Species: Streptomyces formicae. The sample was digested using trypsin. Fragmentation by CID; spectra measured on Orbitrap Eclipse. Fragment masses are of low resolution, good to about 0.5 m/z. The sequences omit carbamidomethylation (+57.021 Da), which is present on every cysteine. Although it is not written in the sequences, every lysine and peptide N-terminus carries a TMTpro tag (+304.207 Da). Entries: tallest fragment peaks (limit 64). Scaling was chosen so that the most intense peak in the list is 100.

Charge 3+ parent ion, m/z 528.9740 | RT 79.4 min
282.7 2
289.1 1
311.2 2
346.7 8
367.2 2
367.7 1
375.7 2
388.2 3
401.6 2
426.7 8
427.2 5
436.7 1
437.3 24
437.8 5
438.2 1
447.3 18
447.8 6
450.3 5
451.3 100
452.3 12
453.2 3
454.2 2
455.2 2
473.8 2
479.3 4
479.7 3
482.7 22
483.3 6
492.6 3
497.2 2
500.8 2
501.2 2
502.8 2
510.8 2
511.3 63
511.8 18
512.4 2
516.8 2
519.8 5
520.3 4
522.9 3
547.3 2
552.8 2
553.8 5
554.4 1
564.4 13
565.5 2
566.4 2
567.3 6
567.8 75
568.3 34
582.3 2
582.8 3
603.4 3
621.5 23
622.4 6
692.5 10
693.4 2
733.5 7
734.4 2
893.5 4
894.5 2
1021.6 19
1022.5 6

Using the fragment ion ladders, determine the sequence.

With a charge of 3+, the precursor at m/z 528.9740 amounts to 1583.900 Da as a neutral molecule.

The y ladder begins at 19.018 (water plus a proton) and is read from the C-terminus:
y1 451.3: +432.3 = K(+304.21)
y2 564.4: +113.1 = L/I
y3 621.5: +57.1 = G
y4 692.5: +71.0 = A
Whole peptide (MH+) minus the last y ion: 892.4 = possibly K(+304.21) + R, after taking off the terminal +304.21

Starting from a proton (1.007), the b series reads from the N-terminus:
b2 547.3: +546.3 = possibly E + L/I, or N + Q, after taking off the terminal +304.21
b3 733.5: +186.2 = W
b4 893.5: +160.0 = C(+57.02)
b? 1021.6: +128.1 = possibly Q, or A + G
From the final b ion to the full peptide (MH+, water subtracted): 545.3 = possibly K(+304.21) + L/I

Combined: {546.3}WCAGLK. These steps give only the mass of each gap. L = Leu or Ile.

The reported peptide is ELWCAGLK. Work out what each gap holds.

546.3 Da is [TMTpro]-EL, whose residues add up to 546.334.
The whole peptide comes to 1583.899 Da, against 1583.900 measured.

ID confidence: confident, 99%
Peak annotations: {"y4++": 346.7, "y5++": 426.7, "b4++": 447.3, "y1+": 451.3, "y1+ iso1": 452.3, "b5++": 482.7, "b6++": 511.3, "y6++": 519.8, "b2+": 547.3, "y2+": 564.4, "y2+ iso1": 565.5, "b7++": 567.8, "y3-H2O+": 603.4, "y3+": 621.5, "y3+ iso1": 622.4, "y4+": 692.5, "y4+ iso1": 693.4, "b3+": 733.5, "b3+ iso1": 734.4, "b4+": 893.5, "b4+ iso1": 894.5, "b6+": 1021.6, "b6+ iso1": 1022.5}